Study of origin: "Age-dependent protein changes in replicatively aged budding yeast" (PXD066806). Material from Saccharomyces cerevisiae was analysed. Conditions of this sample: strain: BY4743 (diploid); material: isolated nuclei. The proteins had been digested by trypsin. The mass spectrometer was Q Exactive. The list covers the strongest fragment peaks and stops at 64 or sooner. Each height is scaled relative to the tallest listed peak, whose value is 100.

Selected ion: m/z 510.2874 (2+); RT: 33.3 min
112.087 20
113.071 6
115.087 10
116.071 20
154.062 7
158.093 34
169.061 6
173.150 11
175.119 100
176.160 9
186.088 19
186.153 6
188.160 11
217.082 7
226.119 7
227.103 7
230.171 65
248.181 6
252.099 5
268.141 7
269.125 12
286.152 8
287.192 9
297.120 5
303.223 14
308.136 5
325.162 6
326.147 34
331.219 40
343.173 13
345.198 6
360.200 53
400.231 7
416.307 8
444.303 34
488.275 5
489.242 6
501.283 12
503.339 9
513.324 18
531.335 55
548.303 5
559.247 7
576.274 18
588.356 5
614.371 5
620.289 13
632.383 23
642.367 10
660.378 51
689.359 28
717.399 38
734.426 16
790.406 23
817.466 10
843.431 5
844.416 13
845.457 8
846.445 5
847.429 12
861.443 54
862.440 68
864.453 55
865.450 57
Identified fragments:
y1 +R: 175.119
y3 +GQ: 360.200
y4 +E: 489.242
y5 +S: 576.274
y6 +L: 689.359
b1 +(tmt)-T: 331.219
b2 +L: 444.303
b3 +S: 531.335
b4 +E: 660.378
b5 +G: 717.399
b6 +Q: 845.457
y1-NH3: 158.093
y2-NH3: 286.152
y3-NH3: 343.173
y5-NH3: 559.247
b3-H2O: 513.324
b4-H2O: 642.367
a1: 303.223
a2: 416.307
a3: 503.339
a4: 632.383
a6: 817.466
parent-H2O++: 501.283
GQ internal: 186.088
SE internal: 217.082
imm R-NH3: 112.087
intact tag: 230.171
Proposed sequence: (tmt)-TLSEGQR
Estimated confidence: confident, 99%
Formula: C39[13C]4H75N12[15N]O15 | Theoretical neutral mass: 1018.5610 Da | Precursor mass error: -0.8 ppm | Bond coverage: 6 of 6 | Protein: ABC transporter ATP-binding protein ARB1 (ARB1, P40024) | Location: 515-521 | Species: Saccharomyces cerevisiae | Neutral mass: 1018.560 Da | Peptide ends: one end was not made by the enzyme | Residues the ladder does not order: none